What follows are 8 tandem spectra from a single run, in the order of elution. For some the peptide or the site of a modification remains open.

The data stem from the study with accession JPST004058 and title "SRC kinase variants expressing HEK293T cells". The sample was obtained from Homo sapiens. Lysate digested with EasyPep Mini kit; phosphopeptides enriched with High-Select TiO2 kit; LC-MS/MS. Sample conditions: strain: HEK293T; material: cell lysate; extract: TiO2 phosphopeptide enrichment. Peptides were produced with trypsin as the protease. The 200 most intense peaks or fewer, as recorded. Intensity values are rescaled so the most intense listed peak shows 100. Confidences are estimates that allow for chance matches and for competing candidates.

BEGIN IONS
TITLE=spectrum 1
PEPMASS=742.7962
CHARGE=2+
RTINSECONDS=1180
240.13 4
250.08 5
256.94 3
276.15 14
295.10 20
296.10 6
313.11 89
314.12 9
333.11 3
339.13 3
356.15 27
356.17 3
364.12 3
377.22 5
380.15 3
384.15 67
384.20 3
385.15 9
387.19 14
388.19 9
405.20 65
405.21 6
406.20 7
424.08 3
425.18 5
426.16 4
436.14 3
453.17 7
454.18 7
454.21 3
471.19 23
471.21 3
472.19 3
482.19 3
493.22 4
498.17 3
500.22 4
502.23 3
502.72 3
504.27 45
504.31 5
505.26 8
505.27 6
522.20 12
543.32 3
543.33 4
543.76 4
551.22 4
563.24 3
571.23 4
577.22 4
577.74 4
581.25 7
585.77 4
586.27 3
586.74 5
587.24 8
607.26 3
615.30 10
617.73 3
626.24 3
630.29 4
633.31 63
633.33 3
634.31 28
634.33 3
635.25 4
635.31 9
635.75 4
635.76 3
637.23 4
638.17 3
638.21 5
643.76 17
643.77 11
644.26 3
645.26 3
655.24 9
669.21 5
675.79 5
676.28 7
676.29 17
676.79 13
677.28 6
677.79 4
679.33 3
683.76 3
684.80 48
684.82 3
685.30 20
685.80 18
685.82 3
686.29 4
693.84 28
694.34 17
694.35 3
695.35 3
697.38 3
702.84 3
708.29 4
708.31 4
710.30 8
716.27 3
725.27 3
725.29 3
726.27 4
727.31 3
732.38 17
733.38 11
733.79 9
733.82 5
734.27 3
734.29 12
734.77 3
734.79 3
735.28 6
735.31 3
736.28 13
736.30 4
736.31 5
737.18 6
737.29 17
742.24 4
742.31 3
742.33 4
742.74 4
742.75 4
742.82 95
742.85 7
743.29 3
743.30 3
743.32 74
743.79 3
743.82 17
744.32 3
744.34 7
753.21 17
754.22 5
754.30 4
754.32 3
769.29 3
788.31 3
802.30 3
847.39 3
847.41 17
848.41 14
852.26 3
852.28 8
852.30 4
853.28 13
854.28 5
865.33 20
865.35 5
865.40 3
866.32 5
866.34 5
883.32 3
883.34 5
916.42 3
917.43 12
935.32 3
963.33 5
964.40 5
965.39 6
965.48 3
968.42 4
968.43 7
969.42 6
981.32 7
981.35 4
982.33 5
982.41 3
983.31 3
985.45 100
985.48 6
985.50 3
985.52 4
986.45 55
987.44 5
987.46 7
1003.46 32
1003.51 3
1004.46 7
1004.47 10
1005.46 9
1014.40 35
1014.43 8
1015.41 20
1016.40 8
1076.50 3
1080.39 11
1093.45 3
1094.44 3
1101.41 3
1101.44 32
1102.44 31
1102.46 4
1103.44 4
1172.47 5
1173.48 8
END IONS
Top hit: (-17.03)-QSNASS(+79.97)DVEVEEK
Match probability: 0.98
Molecular formula: C56H90N15O30P | Precursor error: +4.2 ppm | Explained intensity: 43% | Backbone bonds with an ion: 10 of 12 | Measured neutral mass: 1483.578 Da | Order taken from the database: Q1-S2, E12-K13
Ions assigned: 313.11 b3 | 384.15 b4 | 405.20 y3 | 633.31 y5 | 504.27 y4 | 1014.40 y8 | 1003.46 y9-H3PO4 | 1101.44 y9 | 1102.44 y9 13C | 634.31 y5 13C | 356.15 a4 | 471.19 b5 | 295.10 b3-H2O | 732.38 y6 | 643.76 y11++ | 847.41 y7 | 753.21 b7 | 387.19 y3-H2O | 848.41 y7 13C | 276.15 y2 | 734.29 p-H2O++ 13C | 733.38 y6 13C | 1080.39 b10 | 615.30 y5-H2O | 733.79 p-H2O++ | 1005.46 y9-H3PO4 13C2 | 314.12 b3 13C | 385.15 b4 13C | 505.26 y4 13C | 852.28 b8 | 587.24 y10++ 13C | 1004.46 y9-H3PO4 13C | 981.32 b9 | 453.17 b5-H2O | 406.20 y3 13C | 296.10 b3-H2O 13C | 505.27 y4 13C | 586.74 y10++ | 982.33 b9 13C | 1172.47 y10 | 883.34 b9-H3PO4 | 754.30 b8-H3PO4 | 635.25 y11-NH3++ | 1103.44 y9 13C2 | 551.22 y9++ | 577.74 y10-H2O++ | 734.77 p-NH3++ 13C | 982.41 b10-H3PO4 | 635.76 y11-NH3++ 13C | 734.27 p-NH3++ | 644.26 y11++ 13C | 472.19 b5 13C | 502.23 y9-H3PO4++ | 734.79 p-H2O++ 13C2

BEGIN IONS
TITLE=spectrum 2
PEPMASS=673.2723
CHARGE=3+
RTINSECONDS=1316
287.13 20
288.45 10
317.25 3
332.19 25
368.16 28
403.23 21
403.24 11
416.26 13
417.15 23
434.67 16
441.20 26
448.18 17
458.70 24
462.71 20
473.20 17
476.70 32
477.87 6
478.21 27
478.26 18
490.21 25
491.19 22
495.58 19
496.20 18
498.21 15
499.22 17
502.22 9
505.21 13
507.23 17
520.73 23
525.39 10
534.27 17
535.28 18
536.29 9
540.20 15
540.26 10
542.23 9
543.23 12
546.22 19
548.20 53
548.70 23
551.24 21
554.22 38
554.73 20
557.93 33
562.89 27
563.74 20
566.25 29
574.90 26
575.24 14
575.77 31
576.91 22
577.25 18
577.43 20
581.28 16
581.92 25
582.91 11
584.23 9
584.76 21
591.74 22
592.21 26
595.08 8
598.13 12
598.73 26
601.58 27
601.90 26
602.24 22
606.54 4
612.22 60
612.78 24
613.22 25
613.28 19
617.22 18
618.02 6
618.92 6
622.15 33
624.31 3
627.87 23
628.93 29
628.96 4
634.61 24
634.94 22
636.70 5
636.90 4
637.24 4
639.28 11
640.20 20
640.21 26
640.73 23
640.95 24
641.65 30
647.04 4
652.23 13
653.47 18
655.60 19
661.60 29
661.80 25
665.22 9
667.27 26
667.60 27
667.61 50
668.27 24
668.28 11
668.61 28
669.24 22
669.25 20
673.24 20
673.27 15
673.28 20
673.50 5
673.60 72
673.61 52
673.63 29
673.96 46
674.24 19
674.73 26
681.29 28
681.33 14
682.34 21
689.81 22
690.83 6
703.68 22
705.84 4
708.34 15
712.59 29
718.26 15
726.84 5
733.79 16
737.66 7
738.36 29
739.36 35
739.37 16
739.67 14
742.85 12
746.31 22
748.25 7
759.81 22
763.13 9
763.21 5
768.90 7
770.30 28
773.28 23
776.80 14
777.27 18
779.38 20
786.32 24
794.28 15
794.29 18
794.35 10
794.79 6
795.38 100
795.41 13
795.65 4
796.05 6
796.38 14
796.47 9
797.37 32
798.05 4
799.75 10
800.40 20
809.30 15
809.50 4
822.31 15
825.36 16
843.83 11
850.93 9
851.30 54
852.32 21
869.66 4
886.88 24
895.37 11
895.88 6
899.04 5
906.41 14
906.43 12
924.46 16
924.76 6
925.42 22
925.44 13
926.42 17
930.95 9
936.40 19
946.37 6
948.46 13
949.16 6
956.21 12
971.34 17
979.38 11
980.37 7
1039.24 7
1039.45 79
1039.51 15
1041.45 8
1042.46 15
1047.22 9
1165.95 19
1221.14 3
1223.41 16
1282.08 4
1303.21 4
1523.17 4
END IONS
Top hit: DGGRSS(+79.97)PGGQDEGGFMAQGK
Match probability: 0.85
Alternatives: DGGRS(+79.97)SPGGQDEGGFMAQGK - 0.15
These differ only in where the modification sits.
Molecular formula: C77H121N26O34PS | Precursor error: -2.3 ppm | Explained intensity: 24% | Backbone bonds with an ion: 12 of 19 | Measured neutral mass: 2016.795 Da | Order taken from the database: D1-S5, P7-G8, Q18-K20
Ions assigned for the first candidate: 795.38 y8 | 1039.45 y10 | 612.22 b12++ | 851.30 b9 | 667.61 p-NH3+++ | 738.36 y7 | 681.29 y14-NH3++ | 667.60 p-H2O+++ 13C | 667.27 p-H2O+++ | 640.21 b6 | 441.20 b10-H3PO4++ | 332.19 y3 | 612.78 y12++ | 417.15 b9-H2O++ | 640.73 b13++ | 669.24 b14++ | 591.74 b13-H3PO4++ | 689.81 y14++ | 403.23 y4 | 673.28 p+++ | 462.71 y9++ | 613.28 y12++ 13C | 794.29 b8 | 534.27 y5 | 473.20 b5 | 1223.41 b12 | 681.33 y6 | 906.41 y9-H2O | 639.28 b7-H3PO4 | 843.83 b17++ | 542.23 b6-H3PO4 | 584.23 internal PGGQDE

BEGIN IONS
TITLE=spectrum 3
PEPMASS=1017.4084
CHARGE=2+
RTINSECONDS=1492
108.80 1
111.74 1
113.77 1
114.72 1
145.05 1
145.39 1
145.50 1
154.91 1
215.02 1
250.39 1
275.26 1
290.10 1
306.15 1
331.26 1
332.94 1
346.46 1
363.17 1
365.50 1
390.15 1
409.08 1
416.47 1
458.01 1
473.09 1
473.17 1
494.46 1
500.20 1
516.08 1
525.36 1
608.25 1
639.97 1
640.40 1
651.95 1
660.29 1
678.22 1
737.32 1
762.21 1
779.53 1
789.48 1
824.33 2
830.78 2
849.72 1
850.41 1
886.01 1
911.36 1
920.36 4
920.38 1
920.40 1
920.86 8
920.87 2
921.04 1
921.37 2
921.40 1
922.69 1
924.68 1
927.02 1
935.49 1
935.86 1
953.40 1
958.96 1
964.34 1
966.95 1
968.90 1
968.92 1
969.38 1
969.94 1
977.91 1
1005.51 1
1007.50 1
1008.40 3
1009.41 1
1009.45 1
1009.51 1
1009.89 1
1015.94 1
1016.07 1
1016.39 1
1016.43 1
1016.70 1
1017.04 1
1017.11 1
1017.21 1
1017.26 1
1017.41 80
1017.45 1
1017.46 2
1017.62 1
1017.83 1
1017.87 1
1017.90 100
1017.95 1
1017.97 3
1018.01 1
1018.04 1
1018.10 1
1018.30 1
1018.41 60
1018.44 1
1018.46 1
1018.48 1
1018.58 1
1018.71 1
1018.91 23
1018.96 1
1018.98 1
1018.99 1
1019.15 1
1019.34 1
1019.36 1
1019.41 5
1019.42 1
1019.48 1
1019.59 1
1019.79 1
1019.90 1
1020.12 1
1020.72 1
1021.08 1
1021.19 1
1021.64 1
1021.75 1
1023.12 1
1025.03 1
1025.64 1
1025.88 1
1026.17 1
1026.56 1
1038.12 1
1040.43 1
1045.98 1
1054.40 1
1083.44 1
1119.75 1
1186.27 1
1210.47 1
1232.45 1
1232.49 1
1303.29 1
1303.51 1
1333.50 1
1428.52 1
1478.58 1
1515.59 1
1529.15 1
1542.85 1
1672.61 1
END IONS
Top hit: GHPAGGEENMTETDAFY(+79.97)K
Match probability: 0.90
Molecular formula: C83H121N22O34PS | Precursor error: +7.3 ppm | Explained intensity: 4% | Backbone bonds with an ion: 7 of 17 | Measured neutral mass: 2032.802 Da | Order taken from the database: G1-H2, P3-A4, G5-E7, E8-M10, T11-E12, T13-D14, A15-F16, Y17-K18
Ions assigned: 920.36 y16++ | 1008.40 p-H2O++ | 824.33 y6 | 608.25 y4 | 390.15 y2 | 363.17 b4 | 1054.40 y8 | 911.36 y16-H2O++ | 1210.47 b12 | 1428.52 y11

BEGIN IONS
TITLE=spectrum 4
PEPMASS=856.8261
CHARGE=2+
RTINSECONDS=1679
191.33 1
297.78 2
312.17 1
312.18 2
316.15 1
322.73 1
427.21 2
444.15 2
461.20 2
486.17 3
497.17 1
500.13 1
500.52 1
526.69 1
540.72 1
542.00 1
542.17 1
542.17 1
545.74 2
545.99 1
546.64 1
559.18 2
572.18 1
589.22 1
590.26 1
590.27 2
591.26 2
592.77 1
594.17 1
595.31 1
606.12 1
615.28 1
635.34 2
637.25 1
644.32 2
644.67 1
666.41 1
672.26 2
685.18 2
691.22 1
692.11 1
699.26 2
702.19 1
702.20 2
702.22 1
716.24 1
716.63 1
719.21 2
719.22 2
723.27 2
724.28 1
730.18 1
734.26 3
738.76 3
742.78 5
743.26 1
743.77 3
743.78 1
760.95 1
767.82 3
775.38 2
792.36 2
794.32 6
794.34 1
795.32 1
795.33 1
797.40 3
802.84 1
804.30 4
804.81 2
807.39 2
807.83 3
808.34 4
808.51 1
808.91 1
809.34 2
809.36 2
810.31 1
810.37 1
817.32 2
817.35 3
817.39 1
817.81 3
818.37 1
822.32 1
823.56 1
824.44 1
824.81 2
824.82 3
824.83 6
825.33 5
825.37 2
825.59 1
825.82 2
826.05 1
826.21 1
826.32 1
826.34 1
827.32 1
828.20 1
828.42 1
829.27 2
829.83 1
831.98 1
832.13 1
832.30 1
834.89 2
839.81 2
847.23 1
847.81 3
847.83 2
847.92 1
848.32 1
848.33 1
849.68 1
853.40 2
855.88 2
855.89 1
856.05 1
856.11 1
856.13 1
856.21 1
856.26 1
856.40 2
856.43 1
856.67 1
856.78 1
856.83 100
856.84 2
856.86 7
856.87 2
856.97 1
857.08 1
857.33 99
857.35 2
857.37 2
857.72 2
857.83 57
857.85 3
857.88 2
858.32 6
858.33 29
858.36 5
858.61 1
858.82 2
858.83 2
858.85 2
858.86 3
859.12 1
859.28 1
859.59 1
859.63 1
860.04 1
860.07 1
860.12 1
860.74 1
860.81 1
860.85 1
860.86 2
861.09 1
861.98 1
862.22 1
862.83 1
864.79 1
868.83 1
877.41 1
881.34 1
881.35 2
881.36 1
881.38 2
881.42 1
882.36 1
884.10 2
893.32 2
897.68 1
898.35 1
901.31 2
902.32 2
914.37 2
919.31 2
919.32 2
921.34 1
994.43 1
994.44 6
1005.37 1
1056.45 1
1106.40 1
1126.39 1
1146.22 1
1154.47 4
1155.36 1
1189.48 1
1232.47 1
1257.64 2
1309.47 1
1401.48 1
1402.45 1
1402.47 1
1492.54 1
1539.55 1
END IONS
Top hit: DLSY(+79.97)C(+57.02)LSGM(+15.99)YDHR
Match probability: 0.99
Molecular formula: C68H102N19O27PS2 | Precursor error: +0.3 ppm | Explained intensity: 30% | Backbone bonds with an ion: 9 of 12 | Measured neutral mass: 1711.638 Da | Order taken from the database: D1-L2, G8-M9, H12-R13
Ions assigned: 856.83 p++ | 824.83 p-CH4SO++ | 794.32 y6 | 994.44 y8 | 825.33 p-CH4SO++ 13C | 742.78 y11++ | 804.30 a6 | 1154.47 y9 | 734.26 y11-NH3++ | 807.83 p-H3PO4++ | 312.18 y2 | 825.82 p-CH4SO++ 13C2 | 427.21 y3 | 590.27 y4 | 719.21 b5 | 901.31 b7-H2O | 919.32 b7 | 559.18 b4 | 699.26 y10++ | 847.83 p-H2O++ | 881.35 y7 | 848.33 p-H2O++ 13C | 795.33 y6 13C | 316.15 b3 | 795.32 y6 13C | 832.30 b6 | 1402.47 b11 13C | 826.32 p-CH4SO++ 13C3 | 1401.48 b11 | 691.22 a5

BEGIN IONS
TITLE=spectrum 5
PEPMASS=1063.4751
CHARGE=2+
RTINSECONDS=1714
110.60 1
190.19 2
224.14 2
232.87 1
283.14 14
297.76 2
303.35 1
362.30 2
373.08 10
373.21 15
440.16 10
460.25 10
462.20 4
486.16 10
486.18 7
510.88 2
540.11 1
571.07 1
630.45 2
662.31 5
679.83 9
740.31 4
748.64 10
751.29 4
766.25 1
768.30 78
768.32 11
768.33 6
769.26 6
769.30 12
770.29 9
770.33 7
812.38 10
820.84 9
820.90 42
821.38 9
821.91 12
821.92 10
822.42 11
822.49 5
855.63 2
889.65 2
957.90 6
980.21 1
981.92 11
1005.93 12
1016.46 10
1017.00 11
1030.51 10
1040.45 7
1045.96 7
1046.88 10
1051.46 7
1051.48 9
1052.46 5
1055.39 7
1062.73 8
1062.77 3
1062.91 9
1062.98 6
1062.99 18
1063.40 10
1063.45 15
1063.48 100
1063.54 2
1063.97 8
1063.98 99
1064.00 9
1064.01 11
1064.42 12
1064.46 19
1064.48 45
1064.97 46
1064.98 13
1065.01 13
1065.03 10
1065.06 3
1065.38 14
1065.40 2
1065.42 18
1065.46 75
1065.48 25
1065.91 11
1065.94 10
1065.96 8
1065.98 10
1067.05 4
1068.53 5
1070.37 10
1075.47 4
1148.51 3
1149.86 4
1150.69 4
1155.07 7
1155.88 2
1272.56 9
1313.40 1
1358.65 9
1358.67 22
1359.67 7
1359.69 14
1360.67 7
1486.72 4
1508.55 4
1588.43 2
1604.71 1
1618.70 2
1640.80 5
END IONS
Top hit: EY(+79.97)IPGQPPLSQSSDSSPTR
Match probability: 0.90
Molecular formula: C87H137N24O36P | Precursor error: -0.4 ppm | Explained intensity: 20% | Backbone bonds with an ion: 8 of 18 | Measured neutral mass: 2124.936 Da | Order taken from the database: E1-Y2, P4-G5, P7-L9, S10-S13, D14-S15, P17-R19
Ions assigned: 768.30 b6 | 820.90 y16++ | 373.21 y3 | 283.14 internal PGQ | 460.25 y4 | 486.16 b3 | 812.38 y16-NH3++ | 373.08 b2 | 1272.56 b11-H2O | 679.83 y13++ | 1358.65 y13 | 1051.46 y10 | 662.31 y6 | 1640.80 y16 | 1052.46 y10 13C | 1486.72 y14 | 1075.47 b9

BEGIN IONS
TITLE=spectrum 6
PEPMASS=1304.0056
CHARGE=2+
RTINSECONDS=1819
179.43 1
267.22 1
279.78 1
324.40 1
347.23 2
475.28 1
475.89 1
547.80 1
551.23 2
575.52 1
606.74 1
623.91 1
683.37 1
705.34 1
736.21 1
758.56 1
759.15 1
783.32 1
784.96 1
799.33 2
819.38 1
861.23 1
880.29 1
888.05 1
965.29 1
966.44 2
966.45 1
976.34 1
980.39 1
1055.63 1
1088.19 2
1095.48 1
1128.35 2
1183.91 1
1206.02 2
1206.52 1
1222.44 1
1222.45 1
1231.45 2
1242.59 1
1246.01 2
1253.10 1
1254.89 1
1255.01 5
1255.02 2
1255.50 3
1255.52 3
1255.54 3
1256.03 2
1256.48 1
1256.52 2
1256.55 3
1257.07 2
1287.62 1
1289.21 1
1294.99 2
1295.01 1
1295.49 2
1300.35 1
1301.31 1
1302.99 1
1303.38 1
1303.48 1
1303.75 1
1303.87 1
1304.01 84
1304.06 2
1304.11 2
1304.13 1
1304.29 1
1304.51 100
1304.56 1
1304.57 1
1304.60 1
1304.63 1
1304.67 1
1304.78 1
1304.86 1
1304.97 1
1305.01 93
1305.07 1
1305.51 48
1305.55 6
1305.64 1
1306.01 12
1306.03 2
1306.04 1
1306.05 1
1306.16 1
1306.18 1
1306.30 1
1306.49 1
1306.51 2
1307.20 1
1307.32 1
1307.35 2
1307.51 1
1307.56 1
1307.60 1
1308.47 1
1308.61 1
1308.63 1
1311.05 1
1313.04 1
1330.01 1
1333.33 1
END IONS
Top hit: KLSSSS(+79.97)EPY(+79.97)EEDEFNDDQSIK
Match probability: 0.30
Alternatives: KLSS(+79.97)SSEPY(+79.97)EEDEFNDDQSIK - 0.20; KLSSS(+79.97)SEPY(+79.97)EEDEFNDDQSIK - 0.15; KLS(+79.97)SSSEPY(+79.97)EEDEFNDDQSIK - 0.15; none of these - 0.20
These differ only in where the modification sits.
Measured neutral mass: 2605.997 Da
Ions assigned for the first candidate: 1304.01 p++ | 1255.52 p-H3PO4++ 13C | 1255.02 p-H3PO4++ | 347.23 y3 | 799.33 b7 | 1231.45 y20-NH3++ | 1294.99 p-H2O++ | 1256.03 p-H3PO4++ 13C2 | 1295.49 p-H2O++ 13C | 1222.44 b20-NH3++ | 475.28 y4 | 966.45 y8 | 1095.48 y9 | 819.38 y7 | 705.34 y6

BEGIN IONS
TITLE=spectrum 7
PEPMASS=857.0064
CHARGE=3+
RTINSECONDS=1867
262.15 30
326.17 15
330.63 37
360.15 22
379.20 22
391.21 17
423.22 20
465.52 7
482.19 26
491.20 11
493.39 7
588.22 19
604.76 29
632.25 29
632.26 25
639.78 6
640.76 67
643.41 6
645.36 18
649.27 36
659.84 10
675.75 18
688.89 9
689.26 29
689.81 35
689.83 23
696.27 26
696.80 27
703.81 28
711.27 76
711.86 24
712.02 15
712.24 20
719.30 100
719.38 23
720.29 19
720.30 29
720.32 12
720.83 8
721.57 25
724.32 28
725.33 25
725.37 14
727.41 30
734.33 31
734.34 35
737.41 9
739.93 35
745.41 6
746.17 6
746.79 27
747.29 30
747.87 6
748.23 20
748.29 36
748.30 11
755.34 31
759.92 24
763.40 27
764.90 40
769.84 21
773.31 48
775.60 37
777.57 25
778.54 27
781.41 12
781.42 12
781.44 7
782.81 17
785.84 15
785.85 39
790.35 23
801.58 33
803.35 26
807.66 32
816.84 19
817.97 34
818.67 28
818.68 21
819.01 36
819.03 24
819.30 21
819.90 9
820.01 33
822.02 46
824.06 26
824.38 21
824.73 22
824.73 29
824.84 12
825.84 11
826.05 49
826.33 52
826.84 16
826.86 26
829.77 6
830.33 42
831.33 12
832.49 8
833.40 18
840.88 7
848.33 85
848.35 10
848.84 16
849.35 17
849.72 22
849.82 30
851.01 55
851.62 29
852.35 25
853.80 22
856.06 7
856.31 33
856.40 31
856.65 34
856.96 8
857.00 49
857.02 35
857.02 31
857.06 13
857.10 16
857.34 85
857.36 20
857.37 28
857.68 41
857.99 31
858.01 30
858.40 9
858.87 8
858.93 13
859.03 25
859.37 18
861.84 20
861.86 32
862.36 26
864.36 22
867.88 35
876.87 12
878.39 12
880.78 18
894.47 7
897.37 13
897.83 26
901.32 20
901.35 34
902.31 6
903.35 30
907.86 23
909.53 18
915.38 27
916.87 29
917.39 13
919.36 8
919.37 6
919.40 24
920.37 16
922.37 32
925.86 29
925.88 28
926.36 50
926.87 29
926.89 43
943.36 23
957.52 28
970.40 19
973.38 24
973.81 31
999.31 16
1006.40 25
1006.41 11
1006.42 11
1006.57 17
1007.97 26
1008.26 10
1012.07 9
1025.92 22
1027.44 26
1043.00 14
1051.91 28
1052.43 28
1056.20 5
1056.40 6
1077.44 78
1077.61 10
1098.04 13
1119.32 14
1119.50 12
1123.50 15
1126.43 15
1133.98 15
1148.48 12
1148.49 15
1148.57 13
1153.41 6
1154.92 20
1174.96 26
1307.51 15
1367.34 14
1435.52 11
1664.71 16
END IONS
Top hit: TATC(+57.02)HS(+79.97)SSSPPIDAASAEPY(+79.97)GFR
Match probability: 0.25
Alternatives: TATC(+57.02)HSSSS(+79.97)PPIDAASAEPY(+79.97)GFR - 0.20; T(+79.97)ATC(+57.02)HSSSSPPIDAASAEPY(+79.97)GFR - 0.15; TATC(+57.02)HSS(+79.97)SSPPIDAASAEPY(+79.97)GFR - 0.15; none of these - 0.25
These differ only in where the modification sits.
Measured neutral mass: 2567.997 Da
Ions assigned for the first candidate: 719.30 y5 | 848.33 y6 | 1077.44 y9 | 711.27 b13++ | 851.01 p-H2O+++ | 926.36 b18++ 13C | 857.00 p+++ | 773.31 b15-H2O++ | 830.33 y6-H2O | 785.85 y14++ | 901.35 b9-H3PO4 | 747.29 b14++ 13C | 916.87 b18-H2O++ | 604.76 b12-H3PO4++ | 720.30 y5 13C | 925.86 b18++ | 746.79 b14++ | 632.26 y11++ | 852.35 b17-H2O++ | 1006.40 y8 | 379.20 y3 | 864.36 y16-NH3++ | 360.15 y5++ | 423.22 internal PPID | 588.22 b11-H2O++ | 816.84 b16-H2O++ | 720.29 y5 13C | 999.31 b9 | 326.17 internal PID | 876.87 b18-H3PO4++ | 831.33 y6-H2O 13C | 1148.48 y10 | 919.37 y7

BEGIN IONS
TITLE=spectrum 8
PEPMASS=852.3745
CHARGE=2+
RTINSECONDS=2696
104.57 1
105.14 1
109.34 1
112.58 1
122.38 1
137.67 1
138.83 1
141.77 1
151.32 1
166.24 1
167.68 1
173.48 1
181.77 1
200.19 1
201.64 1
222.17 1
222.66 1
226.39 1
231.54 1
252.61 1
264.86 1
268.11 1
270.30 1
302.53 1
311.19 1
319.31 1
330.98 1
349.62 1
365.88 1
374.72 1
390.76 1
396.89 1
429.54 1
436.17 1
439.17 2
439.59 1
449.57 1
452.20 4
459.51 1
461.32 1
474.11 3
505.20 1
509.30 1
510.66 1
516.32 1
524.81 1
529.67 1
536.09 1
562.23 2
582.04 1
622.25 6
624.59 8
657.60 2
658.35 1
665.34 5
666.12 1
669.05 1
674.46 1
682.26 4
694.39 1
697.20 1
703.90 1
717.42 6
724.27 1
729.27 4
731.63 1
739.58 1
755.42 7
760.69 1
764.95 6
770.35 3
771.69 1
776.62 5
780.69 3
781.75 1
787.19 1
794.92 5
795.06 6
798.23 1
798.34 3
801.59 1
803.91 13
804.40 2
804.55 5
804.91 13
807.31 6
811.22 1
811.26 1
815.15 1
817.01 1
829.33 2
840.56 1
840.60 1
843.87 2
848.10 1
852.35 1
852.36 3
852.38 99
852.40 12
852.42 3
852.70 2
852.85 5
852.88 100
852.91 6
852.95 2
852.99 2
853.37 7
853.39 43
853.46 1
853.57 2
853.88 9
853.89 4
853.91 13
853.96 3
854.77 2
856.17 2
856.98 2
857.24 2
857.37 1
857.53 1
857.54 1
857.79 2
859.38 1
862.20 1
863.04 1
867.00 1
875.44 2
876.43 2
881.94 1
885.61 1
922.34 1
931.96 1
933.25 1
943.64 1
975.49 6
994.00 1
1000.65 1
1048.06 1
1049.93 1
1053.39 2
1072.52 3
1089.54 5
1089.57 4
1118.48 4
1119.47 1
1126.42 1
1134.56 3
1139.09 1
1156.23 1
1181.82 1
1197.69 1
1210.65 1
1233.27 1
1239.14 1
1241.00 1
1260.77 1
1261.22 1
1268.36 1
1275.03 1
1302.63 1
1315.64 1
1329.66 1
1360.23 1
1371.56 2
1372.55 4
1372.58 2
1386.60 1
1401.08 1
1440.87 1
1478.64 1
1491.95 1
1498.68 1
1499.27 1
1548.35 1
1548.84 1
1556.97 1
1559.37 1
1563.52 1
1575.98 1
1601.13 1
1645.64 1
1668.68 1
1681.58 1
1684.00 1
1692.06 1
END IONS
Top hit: (-17.03)-QFY(+79.97)INVEREEWK
Match probability: 0.85
Alternatives: none of these - 0.15
Molecular formula: C76H107N18O25P | Precursor error: -2.8 ppm | Explained intensity: 21% | Backbone bonds with an ion: 4 of 11 | Measured neutral mass: 1702.734 Da | Order taken from the database: Q1-I4, E7-E10, W11-K12
Ions assigned: 852.38 p++ | 975.49 y7 | 1089.54 y8 | 729.27 b5 | 1072.52 y8-NH3 | 843.87 p-NH3++ | 1371.56 b10 | 876.43 y6